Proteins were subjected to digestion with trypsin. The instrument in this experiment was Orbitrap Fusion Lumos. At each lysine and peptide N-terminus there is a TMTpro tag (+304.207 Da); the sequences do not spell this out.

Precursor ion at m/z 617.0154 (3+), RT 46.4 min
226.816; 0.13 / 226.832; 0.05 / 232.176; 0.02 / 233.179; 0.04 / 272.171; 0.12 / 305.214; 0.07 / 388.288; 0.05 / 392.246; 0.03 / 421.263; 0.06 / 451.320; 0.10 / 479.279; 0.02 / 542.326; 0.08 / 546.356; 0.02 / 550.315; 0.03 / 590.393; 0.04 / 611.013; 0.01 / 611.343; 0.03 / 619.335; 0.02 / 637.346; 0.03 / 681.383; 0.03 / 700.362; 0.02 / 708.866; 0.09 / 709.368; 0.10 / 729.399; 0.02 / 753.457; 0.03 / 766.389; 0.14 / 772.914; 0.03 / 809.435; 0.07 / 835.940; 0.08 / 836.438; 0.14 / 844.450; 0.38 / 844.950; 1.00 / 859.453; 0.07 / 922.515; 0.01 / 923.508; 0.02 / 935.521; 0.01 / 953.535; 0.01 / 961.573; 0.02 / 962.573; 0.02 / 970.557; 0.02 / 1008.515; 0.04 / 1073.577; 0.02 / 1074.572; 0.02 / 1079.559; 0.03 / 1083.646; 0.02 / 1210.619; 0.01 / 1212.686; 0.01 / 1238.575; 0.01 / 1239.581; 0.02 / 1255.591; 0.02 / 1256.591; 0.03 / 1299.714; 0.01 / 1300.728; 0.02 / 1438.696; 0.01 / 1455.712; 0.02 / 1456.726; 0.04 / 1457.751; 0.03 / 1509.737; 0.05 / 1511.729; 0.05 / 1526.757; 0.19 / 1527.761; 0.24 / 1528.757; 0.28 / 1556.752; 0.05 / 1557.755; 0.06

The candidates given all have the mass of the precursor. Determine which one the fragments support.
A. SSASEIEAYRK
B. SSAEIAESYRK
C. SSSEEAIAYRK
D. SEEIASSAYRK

Option A: SSASEIEAYRK.

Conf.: 0.99
Fragment ions:
- 766.39: b5
- 451.32: y1
- 542.33: y6^2+
- 305.21: cleaved tag
- 421.26: y4^2+
- 1008.52: b7
- 590.39: y2-NH3
- 550.32: b3
- 753.46: y3-NH3
- 637.35: b4
- 611.34: parent-NH3^3+
- 1079.56: b8
- 392.25: b1
- 970.56: y5
- 1083.65: y6
- 729.40: y10^2+
- 619.34: b4-H2O
- 479.28: b2
- 611.01: parent-H2O^3+
- 953.54: y5-NH3
- 1299.71: y8
- 1212.69: y7